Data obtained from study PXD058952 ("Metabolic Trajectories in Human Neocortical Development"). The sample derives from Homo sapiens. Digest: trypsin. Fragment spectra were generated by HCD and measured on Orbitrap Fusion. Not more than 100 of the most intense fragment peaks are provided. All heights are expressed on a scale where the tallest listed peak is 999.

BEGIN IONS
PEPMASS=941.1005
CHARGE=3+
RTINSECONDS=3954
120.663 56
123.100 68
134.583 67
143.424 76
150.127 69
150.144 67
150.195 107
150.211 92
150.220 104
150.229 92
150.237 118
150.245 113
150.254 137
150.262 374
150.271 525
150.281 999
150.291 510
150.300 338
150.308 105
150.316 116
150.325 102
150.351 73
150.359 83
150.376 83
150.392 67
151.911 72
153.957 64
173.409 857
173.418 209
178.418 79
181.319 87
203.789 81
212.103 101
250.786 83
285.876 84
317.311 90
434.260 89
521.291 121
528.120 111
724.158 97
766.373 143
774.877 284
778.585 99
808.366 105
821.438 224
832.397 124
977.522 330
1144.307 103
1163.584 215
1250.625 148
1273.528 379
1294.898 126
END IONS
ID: IKDQQPDSDMDPNSSGEGVNSVSSSIK
Assignment confidence: 0.90
Lower-ranked matches: nothing close
Formula: C113H185N33O49S | Share of listed intensity explained: 23% | Bond coverage: 8 of 26 | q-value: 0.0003
Identified fragments:
* 434.260 = y4
* 521.291 = y5
* 821.438 = y8
* 977.522 = y10
* 1163.584 = y12
* 1250.625 = y13
* 774.877 = y16(2+)
* 832.397 = y17(2+)
* 1273.528 = b11
* 766.373 = y16-NH3(2+)